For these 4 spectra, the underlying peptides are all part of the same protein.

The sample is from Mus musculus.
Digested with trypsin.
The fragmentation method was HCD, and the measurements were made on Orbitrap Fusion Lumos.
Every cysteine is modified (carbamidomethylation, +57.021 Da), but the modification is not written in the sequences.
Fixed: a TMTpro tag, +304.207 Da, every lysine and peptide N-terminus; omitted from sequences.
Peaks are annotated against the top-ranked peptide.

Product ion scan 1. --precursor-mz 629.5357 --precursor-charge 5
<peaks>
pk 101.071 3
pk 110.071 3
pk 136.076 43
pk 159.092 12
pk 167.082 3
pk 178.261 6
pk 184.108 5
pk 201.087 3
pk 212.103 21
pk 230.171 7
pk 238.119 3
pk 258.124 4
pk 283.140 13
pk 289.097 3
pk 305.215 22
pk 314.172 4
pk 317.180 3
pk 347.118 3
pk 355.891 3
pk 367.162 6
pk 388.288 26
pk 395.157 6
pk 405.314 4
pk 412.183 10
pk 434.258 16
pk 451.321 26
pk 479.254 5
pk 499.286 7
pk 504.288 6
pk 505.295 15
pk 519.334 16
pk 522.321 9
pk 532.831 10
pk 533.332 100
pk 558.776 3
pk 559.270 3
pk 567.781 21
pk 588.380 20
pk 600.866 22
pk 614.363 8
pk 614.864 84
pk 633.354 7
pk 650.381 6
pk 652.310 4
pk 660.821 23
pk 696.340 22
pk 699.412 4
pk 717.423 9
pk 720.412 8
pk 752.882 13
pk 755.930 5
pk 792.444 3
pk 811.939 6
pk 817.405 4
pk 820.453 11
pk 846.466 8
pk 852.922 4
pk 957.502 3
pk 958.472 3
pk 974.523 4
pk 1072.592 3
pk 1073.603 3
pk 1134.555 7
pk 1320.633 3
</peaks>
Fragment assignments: 451.321 is y1, 588.380 is y2, 717.423 is y3, 846.466 is y4, 974.523 is y5, 1134.555 is y6, 567.781 is y6 2+, 1320.633 is y7, 660.821 is y7 2+, 696.340 is y8 2+, 752.882 is y9 2+, 817.405 is y10 2+, 852.922 is y11 2+, 958.472 is y13 2+, 434.258 is b1, 505.295 is b2, 633.354 is b3, 533.332 is b4 2+, 614.864 is b5 2+, 720.412 is b7 2+, 755.930 is b8 2+, 820.453 is b9 2+, 699.412 is y3-H2O, 957.502 is y5-NH3, 479.254 is y5-NH3 2+, 558.776 is y6-H2O 2+, 559.270 is y6-NH3 2+, 652.310 is y7-NH3 2+, 811.939 is b9-NH3 2+, 184.108 is internal-PN-CO, 201.087 is internal-AE, 212.103 is internal-PN, 258.124 is internal-AW, 283.140 is internal-PNA, 289.097 is internal-CQ, 314.172 is internal-AEL, 347.118 is internal-WC, 412.183 is internal-PNAE, 101.071 is immonium Q, 110.071 is immonium H, 136.076 is immonium Y, 159.092 is immonium W, 305.215 is cleaved tag
Suggested sequence: EAQKYPNAELAWCQEEHK
Assignment confidence: confident
Other possibilities: n/a

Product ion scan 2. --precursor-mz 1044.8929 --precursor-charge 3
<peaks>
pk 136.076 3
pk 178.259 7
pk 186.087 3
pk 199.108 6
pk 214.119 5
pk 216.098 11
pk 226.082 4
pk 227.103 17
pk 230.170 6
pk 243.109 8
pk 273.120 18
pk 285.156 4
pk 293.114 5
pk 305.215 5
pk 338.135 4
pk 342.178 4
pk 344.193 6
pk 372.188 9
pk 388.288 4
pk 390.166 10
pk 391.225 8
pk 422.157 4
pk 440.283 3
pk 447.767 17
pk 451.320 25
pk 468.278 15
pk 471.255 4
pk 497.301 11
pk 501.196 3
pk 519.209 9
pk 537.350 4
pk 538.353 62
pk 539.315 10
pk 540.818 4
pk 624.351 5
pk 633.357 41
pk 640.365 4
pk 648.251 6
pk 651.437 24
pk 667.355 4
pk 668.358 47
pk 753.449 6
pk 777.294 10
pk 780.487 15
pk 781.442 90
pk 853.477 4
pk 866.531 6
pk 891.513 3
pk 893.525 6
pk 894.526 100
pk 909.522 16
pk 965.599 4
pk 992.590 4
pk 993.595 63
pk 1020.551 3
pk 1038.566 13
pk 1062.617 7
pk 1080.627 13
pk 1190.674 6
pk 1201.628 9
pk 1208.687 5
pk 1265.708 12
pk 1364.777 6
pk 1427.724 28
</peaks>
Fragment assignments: 451.320 is y1, 538.353 is y2, 651.437 is y3, 780.487 is y4, 909.522 is y5, 1038.566 is y6, 1201.628 is y7, 1427.724 is y9, 468.278 is b1, 539.315 is b2, 668.358 is b3, 781.442 is b4, 894.526 is b5, 993.595 is b6, 1080.627 is b7, 1208.687 is b8, 1265.708 is b9, 1364.777 is b10, 891.513 is y5-H2O, 1020.551 is y6-H2O, 1062.617 is b7-H2O, 1190.674 is b8-H2O, 440.283 is a1, 640.365 is a3, 753.449 is a4, 866.531 is a5, 965.599 is a6, 186.087 is internal-QG, 199.108 is internal-PE-CO, 214.119 is internal-VN, 216.098 is internal-SQ, 227.103 is internal-PE, 243.109 is internal-NQ, 273.120 is internal-SQG, 285.156 is internal-QGV, 293.114 is internal-EY, 342.178 is internal-VNQ, 372.188 is internal-VSQG, 390.166 is internal-PEY, 422.157 is internal-EYE, 519.209 is internal-PEYE, 648.251 is internal-PEYEE, 777.294 is internal-PEYEEE, 136.076 is immonium Y, 305.215 is cleaved tag
Suggested sequence: YAELLVSQGVVNQPEYEEEISK
Assignment confidence: confident
Other possibilities: n/a

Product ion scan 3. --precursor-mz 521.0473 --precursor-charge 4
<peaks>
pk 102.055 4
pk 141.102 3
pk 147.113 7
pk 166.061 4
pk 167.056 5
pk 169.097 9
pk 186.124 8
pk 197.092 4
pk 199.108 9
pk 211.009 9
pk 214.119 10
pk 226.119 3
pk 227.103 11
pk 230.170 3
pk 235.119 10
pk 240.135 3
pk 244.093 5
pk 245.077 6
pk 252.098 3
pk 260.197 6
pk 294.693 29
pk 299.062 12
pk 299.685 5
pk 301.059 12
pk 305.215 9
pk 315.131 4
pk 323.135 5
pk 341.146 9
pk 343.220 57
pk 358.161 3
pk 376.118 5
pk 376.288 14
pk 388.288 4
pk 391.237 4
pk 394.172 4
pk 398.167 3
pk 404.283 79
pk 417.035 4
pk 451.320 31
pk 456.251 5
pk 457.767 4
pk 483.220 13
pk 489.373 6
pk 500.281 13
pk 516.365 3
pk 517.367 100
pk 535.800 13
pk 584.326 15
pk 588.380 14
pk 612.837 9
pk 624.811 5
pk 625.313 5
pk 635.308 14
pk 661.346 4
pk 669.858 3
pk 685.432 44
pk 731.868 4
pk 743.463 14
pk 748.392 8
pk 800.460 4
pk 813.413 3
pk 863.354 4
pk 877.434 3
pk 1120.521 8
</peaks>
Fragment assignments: 451.320 is y1, 588.380 is y2, 294.693 is y2 2+, 685.432 is y3, 343.220 is y3 2+, 800.460 is y4, 500.281 is y6 2+, 535.800 is y7 2+, 584.326 is y8 2+, 612.837 is y9 2+, 669.858 is y10 2+, 404.283 is b1, 517.367 is b2, 743.463 is b4, 456.251 is y5-NH3 2+, 661.346 is y10-NH3 2+, 376.288 is a1, 489.373 is a2, 141.102 is internal-PA-CO, 169.097 is internal-PA, 199.108 is internal-PE-CO, 226.119 is internal-GPA, 227.103 is internal-PE, 235.119 is internal-PH, 240.135 is internal-PAA, 244.093 is internal-EN, 315.131 is internal-AQD, 323.135 is internal-PEN-H2O, 341.146 is internal-PEN, 398.167 is internal-PENG, 483.220 is internal-PAAQD, 102.055 is immonium E, 305.215 is cleaved tag
Suggested sequence: VIPENGPAAQDPHK
Assignment confidence: confident
Other possibilities: n/a

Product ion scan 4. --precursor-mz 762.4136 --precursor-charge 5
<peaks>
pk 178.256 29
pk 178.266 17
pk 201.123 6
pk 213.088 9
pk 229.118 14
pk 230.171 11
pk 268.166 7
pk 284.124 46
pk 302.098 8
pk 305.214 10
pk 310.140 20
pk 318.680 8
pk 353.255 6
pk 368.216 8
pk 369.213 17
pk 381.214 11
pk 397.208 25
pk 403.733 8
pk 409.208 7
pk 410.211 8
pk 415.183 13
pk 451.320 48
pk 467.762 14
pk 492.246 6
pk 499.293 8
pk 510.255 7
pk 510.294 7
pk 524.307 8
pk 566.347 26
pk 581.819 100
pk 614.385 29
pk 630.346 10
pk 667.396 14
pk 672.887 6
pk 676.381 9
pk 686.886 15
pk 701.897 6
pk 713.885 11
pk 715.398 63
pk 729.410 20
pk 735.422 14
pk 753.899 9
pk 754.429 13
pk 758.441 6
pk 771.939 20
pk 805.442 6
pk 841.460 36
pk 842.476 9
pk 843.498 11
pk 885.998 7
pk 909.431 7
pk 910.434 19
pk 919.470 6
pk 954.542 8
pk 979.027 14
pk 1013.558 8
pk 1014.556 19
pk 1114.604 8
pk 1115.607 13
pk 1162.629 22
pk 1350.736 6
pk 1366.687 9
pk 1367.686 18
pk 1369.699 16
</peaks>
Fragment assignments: 451.320 is y1, 566.347 is y2, 667.396 is y3, 754.429 is y4, 841.460 is y5, 954.542 is y6, 1350.736 is y10, 499.293 is b2, 318.680 is b3 2+, 735.422 is b4, 368.216 is b4 2+, 403.733 is b5 2+, 467.762 is b6 2+, 524.307 is b7 2+, 1162.629 is b8, 581.819 is b8 2+, 630.346 is b9 2+, 686.886 is b10 2+, 715.398 is b11 2+, 771.939 is b12 2+, 885.998 is b14 2+, 979.027 is b16 2+, 201.123 is internal-IS, 213.088 is internal-DP, 229.118 is internal-LD, 268.166 is internal-PLG, 284.124 is internal-PAD, 302.098 is internal-DAD, 397.208 is internal-PADI, 415.183 is internal-LDAD, 510.294 is internal-PADII, 305.214 is cleaved tag
Suggested sequence: GHHVAQLDPLGILDADLDSSVPADIISSTDK
Assignment confidence: confident
Other possibilities: n/a

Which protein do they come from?
2-oxoglutarate dehydrogenase complex component E1 (Ogdh, Q60597).

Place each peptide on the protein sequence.
GHHVAQLDPLGILDADLDSSVPADIISSTDK (141-171), YAELLVSQGVVNQPEYEEEISK (540-561), VIPENGPAAQDPHK (884-897), EAQKYPNAELAWCQEEHK (944-961).

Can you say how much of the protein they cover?
The peptides cover 85 of the 1023 residues, i.e. 8%.